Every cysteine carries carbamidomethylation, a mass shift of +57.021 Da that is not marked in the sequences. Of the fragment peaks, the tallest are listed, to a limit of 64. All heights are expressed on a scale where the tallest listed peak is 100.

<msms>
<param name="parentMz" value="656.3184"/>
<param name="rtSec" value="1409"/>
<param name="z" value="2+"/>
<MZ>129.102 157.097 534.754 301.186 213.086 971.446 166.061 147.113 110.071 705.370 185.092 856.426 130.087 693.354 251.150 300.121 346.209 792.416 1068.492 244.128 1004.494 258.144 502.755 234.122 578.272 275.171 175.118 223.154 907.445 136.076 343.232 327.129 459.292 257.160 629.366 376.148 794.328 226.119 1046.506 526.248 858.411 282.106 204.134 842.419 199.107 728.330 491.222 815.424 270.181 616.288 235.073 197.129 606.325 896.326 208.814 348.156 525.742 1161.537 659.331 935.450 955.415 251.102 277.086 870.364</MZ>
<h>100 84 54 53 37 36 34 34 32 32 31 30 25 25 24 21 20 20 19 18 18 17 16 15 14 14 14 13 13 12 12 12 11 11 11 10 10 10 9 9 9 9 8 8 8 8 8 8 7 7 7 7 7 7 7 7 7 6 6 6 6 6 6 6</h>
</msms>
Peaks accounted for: 147.113 = y(1), 275.171 = y(2), 346.209 = y(3), 459.292 = y(4), 606.325 = y(5), 693.354 = y(6), 856.426 = y(7), 971.446 = y(8), 1068.492 = y(9), 534.754 = y(9)²⁺, 578.272 = y(10)²⁺, 157.097 = b(2), 244.128 = b(3), 130.087 = y(1)-NH3, 257.160 = y(2)-H2O, 258.144 = y(2)-NH3, 907.445 = y(8)-CH4SO, 502.755 = y(9)-CH4SO²⁺, 525.742 = y(9)-H2O²⁺, 526.248 = y(9)-NH3²⁺, 226.119 = b(3)-H2O, 129.102 = a(2), 185.092 = int(SP), 213.086 = int(PD), 235.073 = int(SM[Oxidation]), 251.102 = int(YS), 282.106 = int(SPD-H2O), 300.121 = int(SPD), 348.156 = int(SM[Oxidation]I), 376.148 = int(PDY), 136.076 = immonium Y
Likeliest peptide: GVSPDYSM[Oxidation]IAQK
Confidence: almost certain
Elemental formula: C56H90N14O20S; Mass error: +3.5 ppm; Matched intensity: 62%; Precursor neutral mass: 1310.622 Da

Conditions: Proteins were digested with trypsin. Fragmentation was carried out by HCD, with Q Exactive as the instrument.